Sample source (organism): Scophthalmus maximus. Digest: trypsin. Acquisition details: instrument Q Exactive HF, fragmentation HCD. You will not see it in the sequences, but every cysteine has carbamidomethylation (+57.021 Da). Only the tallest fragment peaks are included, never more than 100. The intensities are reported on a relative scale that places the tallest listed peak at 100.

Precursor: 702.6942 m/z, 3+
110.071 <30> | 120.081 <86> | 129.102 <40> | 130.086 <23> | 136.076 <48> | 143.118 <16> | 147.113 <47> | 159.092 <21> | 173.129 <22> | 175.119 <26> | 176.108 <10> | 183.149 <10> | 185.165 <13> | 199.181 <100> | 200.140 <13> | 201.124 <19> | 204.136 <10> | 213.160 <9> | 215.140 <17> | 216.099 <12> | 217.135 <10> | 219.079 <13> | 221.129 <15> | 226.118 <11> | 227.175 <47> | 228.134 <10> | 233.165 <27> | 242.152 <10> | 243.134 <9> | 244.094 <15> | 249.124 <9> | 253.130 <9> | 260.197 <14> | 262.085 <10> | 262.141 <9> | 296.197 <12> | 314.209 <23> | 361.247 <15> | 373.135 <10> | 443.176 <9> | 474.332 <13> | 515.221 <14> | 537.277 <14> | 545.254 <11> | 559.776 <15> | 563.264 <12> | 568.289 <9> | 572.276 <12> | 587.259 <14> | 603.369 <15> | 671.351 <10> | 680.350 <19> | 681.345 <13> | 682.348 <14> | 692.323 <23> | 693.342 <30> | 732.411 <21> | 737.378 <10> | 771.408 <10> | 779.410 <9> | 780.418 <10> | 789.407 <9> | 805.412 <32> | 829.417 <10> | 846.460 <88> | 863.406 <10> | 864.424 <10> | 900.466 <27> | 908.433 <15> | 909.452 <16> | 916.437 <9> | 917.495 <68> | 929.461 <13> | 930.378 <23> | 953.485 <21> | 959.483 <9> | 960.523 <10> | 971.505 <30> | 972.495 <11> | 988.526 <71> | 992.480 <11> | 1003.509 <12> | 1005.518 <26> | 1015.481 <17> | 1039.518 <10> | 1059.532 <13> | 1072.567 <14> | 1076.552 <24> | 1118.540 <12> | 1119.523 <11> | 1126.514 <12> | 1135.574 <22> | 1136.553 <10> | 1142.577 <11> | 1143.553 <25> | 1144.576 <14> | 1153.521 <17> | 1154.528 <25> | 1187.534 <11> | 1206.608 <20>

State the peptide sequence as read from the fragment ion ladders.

Precursor at m/z 702.6942 and 3+, hence neutral mass 2105.061 Da.

y ions read from the C-terminal end; the starting point is water plus a proton (19.018):
y1 147.113: +128.095 = K
y2 260.197: +113.084 = L/I
y3 361.247: +101.050 = T
y4 474.332: +113.085 = L/I
y5 603.369: +129.037 = E
y6 732.411: +129.042 = E
y7 846.460: +114.049 = N
y8 917.495: +71.035 = A
y9 988.526: +71.031 = A
y10 1135.574: +147.048 = M(+15.99)
y11 1206.608: +71.034 = A
Step from the final y ion to the whole peptide (MH+): 899.46 = an unassigned stretch

b fragments, read from the N-terminus, starting with one proton (1.007):
b2 227.175: +226.168 = maybe L/I + L/I
b3 314.209: +87.034 = S
b ion 900.466: +586.257 = an unassigned stretch
b ion 971.505: +71.039 = A
b ion 1118.540: +147.035 = M(+15.99)

Sequence with mass gaps: <gap 226.168>S<gap 586.257>AM[Oxidation]AANEELTLK. Each L may be isoleucine.

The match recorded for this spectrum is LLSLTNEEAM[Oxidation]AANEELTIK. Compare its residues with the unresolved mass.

LL weighs 226.168, for the gap of 226.168.
LTNEE weighs 586.260, for the gap of 586.257.
Calculated mass 2105.056 Da; observed 2105.061 Da.

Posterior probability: 99%
Identified fragments:
y1-H2O	129.102
y1-NH3	130.086
y1	147.113
a2	199.181
b2	227.175
y2	260.197
b3-H2O	296.197
b3	314.209
y3	361.247
int NEE	373.135
y4	474.332
y10-NH3^2	559.776
y10^2	568.289
y5	603.369
y6	732.411
y7-NH3	829.417
y7	846.460
b8	900.466
y8	917.495
b9-H2O	953.485
b9	971.505
y9	988.526
b10	1118.540
y10	1135.574
y11	1206.608